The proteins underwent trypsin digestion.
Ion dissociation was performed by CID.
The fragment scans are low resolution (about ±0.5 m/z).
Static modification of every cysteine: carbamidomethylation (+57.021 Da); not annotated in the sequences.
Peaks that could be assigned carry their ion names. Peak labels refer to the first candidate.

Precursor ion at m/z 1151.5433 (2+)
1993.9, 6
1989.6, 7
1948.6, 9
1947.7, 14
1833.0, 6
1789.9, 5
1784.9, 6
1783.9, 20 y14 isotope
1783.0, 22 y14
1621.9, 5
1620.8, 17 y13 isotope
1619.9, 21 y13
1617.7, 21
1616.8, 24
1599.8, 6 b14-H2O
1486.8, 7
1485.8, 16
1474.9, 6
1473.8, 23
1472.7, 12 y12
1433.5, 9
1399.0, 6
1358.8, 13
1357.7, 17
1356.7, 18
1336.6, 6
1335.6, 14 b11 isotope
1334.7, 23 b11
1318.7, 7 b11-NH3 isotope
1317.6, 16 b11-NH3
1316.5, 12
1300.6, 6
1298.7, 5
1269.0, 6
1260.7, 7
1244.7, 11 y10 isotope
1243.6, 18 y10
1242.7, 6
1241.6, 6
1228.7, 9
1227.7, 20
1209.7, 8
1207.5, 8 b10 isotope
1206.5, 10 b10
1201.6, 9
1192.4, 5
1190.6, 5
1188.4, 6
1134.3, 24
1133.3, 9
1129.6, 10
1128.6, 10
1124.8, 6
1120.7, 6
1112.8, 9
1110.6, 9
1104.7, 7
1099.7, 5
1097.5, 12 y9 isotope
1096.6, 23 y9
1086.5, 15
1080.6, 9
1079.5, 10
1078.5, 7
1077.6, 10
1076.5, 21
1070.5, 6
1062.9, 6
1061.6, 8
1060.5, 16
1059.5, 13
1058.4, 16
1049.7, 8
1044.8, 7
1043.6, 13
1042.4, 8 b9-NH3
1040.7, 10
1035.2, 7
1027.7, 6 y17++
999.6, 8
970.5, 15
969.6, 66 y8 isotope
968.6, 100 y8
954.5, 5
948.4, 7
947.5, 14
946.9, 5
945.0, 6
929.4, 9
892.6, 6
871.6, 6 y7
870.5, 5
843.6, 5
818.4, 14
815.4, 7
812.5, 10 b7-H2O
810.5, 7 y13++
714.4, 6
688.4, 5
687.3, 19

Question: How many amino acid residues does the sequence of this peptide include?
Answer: The peptide is 19 residues long.

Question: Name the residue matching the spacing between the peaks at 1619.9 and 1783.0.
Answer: The distance between the peaks is 163.1, which fits the residue mass of tyrosine (Y), 163.1.

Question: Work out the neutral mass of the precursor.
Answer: 2301.072 Da, which is the difference m/z − 1.00728 multiplied by 2.

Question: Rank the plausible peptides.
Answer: TFDGVYFDNFQPGEYVLYK, 0.99

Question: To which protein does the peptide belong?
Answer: von Willebrand factor D and EGF domain-containing protein (A0A8W8ILS9), residues 8501 to 8519 (shared; other genes: 1).

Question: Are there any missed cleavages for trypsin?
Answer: No, none.

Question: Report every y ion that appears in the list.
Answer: y7, y8, y9, y10, y12, y13, y14 and y17.